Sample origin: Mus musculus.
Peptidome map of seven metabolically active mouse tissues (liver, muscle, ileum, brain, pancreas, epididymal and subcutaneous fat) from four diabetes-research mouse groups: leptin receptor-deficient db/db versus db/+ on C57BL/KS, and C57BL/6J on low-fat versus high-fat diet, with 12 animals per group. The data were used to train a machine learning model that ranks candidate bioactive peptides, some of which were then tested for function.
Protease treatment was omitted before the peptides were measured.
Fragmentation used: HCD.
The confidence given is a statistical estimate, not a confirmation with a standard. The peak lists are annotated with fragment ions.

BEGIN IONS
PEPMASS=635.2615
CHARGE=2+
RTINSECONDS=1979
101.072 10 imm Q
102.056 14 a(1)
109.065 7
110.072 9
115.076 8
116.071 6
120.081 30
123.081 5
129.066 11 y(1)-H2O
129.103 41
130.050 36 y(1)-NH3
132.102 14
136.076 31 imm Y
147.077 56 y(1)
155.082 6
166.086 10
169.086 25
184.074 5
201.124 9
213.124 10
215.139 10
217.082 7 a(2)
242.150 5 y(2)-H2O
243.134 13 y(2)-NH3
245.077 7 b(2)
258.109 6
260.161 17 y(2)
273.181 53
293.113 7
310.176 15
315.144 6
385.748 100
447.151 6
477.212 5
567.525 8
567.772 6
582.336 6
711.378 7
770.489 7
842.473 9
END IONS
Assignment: EDYESEEQLQ
Match probability: 90%
Mods: none
Molecular formula: C52H76N12O25
Share of listed intensity explained: 32%
Bond coverage: 3 of 9
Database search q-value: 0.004
Protein: Ubiquinone biosynthesis protein COQ9, mitochondrial (Coq9, Q8K1Z0)
Organism: Mus musculus
Observed mass: 1268.508 Da
Residues the ladder does not order: E1-D2, Y3-Q8